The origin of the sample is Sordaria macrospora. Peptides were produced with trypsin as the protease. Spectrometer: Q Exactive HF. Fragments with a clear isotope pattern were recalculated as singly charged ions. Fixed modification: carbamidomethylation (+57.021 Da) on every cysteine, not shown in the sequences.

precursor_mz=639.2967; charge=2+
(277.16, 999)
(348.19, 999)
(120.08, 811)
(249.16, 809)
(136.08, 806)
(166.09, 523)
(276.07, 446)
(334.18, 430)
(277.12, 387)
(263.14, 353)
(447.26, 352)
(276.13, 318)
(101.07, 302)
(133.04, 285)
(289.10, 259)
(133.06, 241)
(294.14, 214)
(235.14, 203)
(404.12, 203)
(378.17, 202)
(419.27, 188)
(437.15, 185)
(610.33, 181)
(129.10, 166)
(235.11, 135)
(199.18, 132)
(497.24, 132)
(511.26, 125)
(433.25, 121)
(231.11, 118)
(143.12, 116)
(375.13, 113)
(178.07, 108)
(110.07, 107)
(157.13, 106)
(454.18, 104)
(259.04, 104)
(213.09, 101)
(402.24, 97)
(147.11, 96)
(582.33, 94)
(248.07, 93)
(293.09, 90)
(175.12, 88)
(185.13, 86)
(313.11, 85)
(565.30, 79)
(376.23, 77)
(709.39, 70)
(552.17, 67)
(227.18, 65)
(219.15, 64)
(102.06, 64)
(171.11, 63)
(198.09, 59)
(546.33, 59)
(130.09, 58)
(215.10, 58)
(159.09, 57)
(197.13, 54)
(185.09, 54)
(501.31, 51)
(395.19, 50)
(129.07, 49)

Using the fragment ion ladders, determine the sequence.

The precursor's neutral mass is 1276.579 Da, given m/z 639.2967 and charge 2+.

In the y series, reading runs from the C-terminus and begins at water plus a proton (19.018):
y1 166.09: +147.07 = F
y2 294.14: +128.05 = Q
y3 454.18: +160.04 = C(+57.02)
The whole peptide (MH+) lies 823.41 above the last y ion, matching an unresolved gap

Series: b; read from: N-terminus; start: a proton (1.007):
b2 277.16: +276.15 = perhaps L/I + Y (order unknown)
b3 348.19: +71.03 = A
b4 447.26: +99.07 = V
b5 610.33: +163.07 = Y
b6 709.39: +99.06 = V

Given the precursor mass, the b ion at 709.39 and the y ion at 454.18 break bonds that are 115.02 apart: D

What the steps support is <276.15>AVYVDCQF; they leave the rest open.

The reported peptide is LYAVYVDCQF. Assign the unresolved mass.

- LY: calculated 276.147, observed 276.15
The peptide's calculated mass is 1276.580 Da.

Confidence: near certain, 99%
Marked peaks: Q immonium = 101.07; F immonium = 120.08; C(cam) immonium = 133.04; Y immonium = 136.08; internal-AV-28 = 143.12; y1 = 166.09; internal-AV = 171.11; internal-VD = 215.10; internal-YA = 235.11; internal-VY-28 = 235.14; internal-DC-28 = 248.07; a2 = 249.16; internal-VY = 263.14; internal-DC = 276.07; y2-18 = 276.13; y2-17 = 277.12; b2 = 277.16; internal-CQ = 289.10; y2 = 294.14; internal-YAV = 334.18; b3 = 348.19; internal-VDC = 375.13; internal-YVD = 378.17; internal-DCQ = 404.12; a4 = 419.27; internal-AVYV = 433.25; y3-17 = 437.15; b4 = 447.26; y3 = 454.18; internal-YAVY = 497.24; y4-17 = 552.17; a5 = 582.33; b5 = 610.33; b6 = 709.39